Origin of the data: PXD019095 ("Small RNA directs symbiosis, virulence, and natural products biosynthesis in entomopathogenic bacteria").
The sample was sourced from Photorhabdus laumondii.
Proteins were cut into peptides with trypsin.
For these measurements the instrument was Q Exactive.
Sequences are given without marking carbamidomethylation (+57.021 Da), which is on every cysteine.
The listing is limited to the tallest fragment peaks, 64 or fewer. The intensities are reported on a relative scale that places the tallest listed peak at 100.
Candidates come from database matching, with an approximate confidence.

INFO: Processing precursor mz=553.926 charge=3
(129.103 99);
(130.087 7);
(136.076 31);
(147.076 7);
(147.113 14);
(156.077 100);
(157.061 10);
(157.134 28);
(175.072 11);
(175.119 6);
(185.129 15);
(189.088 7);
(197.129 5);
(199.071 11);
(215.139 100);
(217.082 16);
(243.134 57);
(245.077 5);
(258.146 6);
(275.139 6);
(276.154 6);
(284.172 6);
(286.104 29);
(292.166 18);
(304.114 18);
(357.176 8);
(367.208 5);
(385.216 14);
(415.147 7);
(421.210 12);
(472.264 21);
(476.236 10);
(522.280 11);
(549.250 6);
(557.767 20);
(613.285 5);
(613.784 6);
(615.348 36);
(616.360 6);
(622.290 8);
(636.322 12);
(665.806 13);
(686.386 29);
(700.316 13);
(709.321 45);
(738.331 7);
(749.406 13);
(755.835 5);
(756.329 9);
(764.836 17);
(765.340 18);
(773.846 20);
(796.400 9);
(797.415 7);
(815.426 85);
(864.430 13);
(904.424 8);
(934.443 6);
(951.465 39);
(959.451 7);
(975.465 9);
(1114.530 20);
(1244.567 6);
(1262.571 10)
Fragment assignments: immonium Y 136.076; internal SS-CO 147.076; y1 156.077; internal SS-H2O 157.061; internal SS 175.072; internal ES-CO 189.088; internal ES-H2O 199.071; a2 215.139; internal ES 217.082; b2 243.134; y2 284.172; internal ESS-H2O 286.104; internal ESS 304.114; y3-H2O 367.208; y3 385.216; y8^2 476.236; y4 522.280; y9-NH3^2 549.250; y9^2 557.767; y10-H2O^2 613.285; y10-H2O^2 13C 613.784; y10^2 622.290; y5 636.322; y11^2 665.806; y12-H2O^2 700.316; y6 749.406; y13-H2O^2 764.836; y13-H2O^2 13C 765.340; y13^2 773.846; y7 864.430; y8-NH3 934.443; y8 951.465; y9 1114.530
Interpretation: IESSEYSDLNHTKH
Conf.: 0.99
Other candidates: n/a
Elemental formula: C70H106N20O27 | Matched intensity: 55% | Bond coverage: 13 of 13 | Source protein: Biofilm formation regulator BssS (bssS, A0A6L9JKN9) | Precursor neutral mass: 1658.756 Da
Another precursor seems to contribute: YKEAPEITR (2+), giving y1 175.119; b2 292.166; b3 421.210; y5 615.348; y6 686.386; y7 815.426